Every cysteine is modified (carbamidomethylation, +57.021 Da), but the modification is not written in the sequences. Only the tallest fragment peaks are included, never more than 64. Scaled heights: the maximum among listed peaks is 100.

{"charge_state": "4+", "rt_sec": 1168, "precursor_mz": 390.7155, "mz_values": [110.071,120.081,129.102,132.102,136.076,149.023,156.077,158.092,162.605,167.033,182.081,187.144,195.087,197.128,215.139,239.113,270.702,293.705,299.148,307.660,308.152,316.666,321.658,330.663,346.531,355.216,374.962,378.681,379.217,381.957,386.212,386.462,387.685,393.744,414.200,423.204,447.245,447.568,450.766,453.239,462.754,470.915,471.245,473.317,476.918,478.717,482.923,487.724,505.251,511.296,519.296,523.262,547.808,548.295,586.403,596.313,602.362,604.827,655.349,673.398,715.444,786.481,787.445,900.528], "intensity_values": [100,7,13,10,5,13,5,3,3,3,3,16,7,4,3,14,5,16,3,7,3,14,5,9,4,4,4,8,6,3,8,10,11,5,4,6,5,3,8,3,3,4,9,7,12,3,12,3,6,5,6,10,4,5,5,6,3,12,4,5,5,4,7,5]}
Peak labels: 132.102 is y1 +L, 586.403 is y5, 293.705 is y5++, 715.444 is y6 +E, 786.481 is y7 +A, 393.744 is y7++, 900.528 is y8 +N, 450.766 is y8++, 519.296 is y9++ +H, 346.531 is y9+++, 547.808 is y10++ +G, 604.827 is y11++ +N, 239.113 is b2 +HT, 523.262 is b5 +ING, 330.663 is b6++ +H, 387.685 is b7++ +N, 423.204 is b8++ +A, 487.724 is b9++ +E, 453.239 is b12+++ +VRK, 476.918 is b13+++ +A, 596.313 is y11-NH3++, 505.251 is b5-H2O, 321.658 is b6-H2O++, 378.681 is b7-H2O++, 414.200 is b8-H2O++, 478.717 is b9-H2O++, 386.212 is parent-H2O++++, 386.462 is parent-NH3++++, 187.144 is internal-TI-CO, 195.087 is internal-GH, 197.128 is internal-TI-H2O, 215.139 is internal-TI, 110.071 is immonium H
Call: HTINGHNAEVRKAL (near certain, 99%)
Modifications: none | Elemental formula: C66H110N24O20 | Order not fixed by the main ion series: H1-T2, V10-K12

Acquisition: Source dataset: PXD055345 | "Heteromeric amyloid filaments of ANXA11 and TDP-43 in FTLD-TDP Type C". The sample was taken from Homo sapiens. The sample: material: prefrontal cortex, sarkosyl-insoluble filament extract; clinical group: FTLD-TDP type C; extract: sarkosyl-insoluble, chymotrypsin digest; fraction: 4. Peptides were produced with chymotrypsin as the protease. Measured on Q Exactive Plus (HCD).